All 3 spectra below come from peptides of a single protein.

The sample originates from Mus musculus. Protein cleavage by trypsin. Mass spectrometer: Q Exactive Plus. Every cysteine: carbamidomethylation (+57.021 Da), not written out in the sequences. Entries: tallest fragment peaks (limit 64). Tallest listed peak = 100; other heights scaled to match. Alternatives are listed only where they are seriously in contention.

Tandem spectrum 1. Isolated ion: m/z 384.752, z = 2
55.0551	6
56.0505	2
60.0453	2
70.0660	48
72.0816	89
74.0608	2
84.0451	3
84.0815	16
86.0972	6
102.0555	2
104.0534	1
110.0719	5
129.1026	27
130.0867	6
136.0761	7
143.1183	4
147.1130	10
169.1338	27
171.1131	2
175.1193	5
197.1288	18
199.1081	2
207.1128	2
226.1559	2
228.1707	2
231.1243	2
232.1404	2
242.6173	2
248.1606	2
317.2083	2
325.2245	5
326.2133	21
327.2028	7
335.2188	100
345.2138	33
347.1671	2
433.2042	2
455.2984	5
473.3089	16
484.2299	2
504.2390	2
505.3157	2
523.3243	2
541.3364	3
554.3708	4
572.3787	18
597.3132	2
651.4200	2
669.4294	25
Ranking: {"VPVKPTK": "99%"}
Peak identities: P immonium 70.0660, V immonium 72.0816, T immonium 74.0608, K-NH3 immonium 84.0815, y1-H2O 129.1026, y1-NH3 130.0867, y1 147.1130, a2 169.1338, int PT-CO 171.1131, b2 197.1288, int PT 199.1081, int KP 226.1559, int VK 228.1707, y2 248.1606, int PVK 325.2245, y6-H2O++ 326.2133, y3-H2O 327.2028, y6++ 335.2188, y3 345.2138, y4-H2O 455.2984, y4 473.3089, int PVKPT 523.3243, y5-H2O 554.3708, y5 572.3787, y6-H2O 651.4200, y6 669.4294

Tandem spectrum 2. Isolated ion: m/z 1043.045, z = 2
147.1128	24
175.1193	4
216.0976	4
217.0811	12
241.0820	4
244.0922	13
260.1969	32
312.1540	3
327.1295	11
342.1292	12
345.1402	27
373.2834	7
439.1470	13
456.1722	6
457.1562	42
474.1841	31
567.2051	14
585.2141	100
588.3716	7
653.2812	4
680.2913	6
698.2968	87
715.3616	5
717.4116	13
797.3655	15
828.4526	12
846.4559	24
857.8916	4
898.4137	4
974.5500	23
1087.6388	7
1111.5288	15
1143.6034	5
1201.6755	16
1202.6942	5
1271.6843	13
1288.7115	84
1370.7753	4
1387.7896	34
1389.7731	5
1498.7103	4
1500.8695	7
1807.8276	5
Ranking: {"(-17.03)-QETDQLVSNLKEENTLLK": "90%"}
Peak identities: y1 147.1128, int NT 216.0976, int TD 217.0811, b2 241.0820, int DQ 244.0922, y2 260.1969, int TDQ-H2O 327.1295, b3 342.1292, int TDQ 345.1402, y3 373.2834, b4-H2O 439.1470, b4 457.1562, int ETDQ 474.1841, b5-H2O 567.2051, b5 585.2141, y5 588.3716, b6-H2O 680.2913, b6 698.2968, y6 717.4116, b7 797.3655, y7-H2O 828.4526, y7 846.4559, y8 974.5500, y9 1087.6388, b10 1111.5288, y10 1201.6755, y11-NH3 1271.6843, y11 1288.7115, y12 1387.7896, y13 1500.8695

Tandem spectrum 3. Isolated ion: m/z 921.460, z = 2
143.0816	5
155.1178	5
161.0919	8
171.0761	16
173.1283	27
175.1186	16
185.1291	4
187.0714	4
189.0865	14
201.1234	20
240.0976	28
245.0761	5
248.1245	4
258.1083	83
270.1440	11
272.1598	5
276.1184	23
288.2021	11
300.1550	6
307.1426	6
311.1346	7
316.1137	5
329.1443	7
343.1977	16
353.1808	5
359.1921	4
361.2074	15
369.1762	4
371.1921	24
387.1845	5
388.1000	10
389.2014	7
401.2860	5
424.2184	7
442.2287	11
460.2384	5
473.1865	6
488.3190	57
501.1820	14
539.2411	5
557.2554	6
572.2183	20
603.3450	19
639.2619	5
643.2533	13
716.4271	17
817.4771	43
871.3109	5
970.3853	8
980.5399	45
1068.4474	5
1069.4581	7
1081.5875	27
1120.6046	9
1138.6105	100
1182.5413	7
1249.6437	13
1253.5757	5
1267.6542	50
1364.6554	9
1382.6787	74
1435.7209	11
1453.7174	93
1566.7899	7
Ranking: {"TSSIADEGTYTLDSILR": "99%"}
Peak identities: a2 161.0919, b2-H2O 171.0761, int SI-CO 173.1283, y1 175.1186, int IA 185.1291, int AD 187.0714, b2 189.0865, int SI 201.1234, int DE 245.0761, a3 248.1245, b3-H2O 258.1083, int SIA 272.1598, b3 276.1184, y2 288.2021, int IAD 300.1550, int ADE 316.1137, int SSIA 359.1921, a4 361.2074, b4-H2O 371.1921, int SIAD 387.1845, b4 389.2014, y3 401.2860, b5-H2O 442.2287, b5 460.2384, y4 488.3190, b6-H2O 557.2554, y5 603.3450, y6 716.4271, y7 817.4771, y8 980.5399, y9 1081.5875, y10-H2O 1120.6046, y10 1138.6105, y11-H2O 1249.6437, y11 1267.6542, y12-H2O 1364.6554, y12 1382.6787, y13 1453.7174, y14 1566.7899

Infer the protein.
Unconventional myosin-Va (Myo5a, Q99104).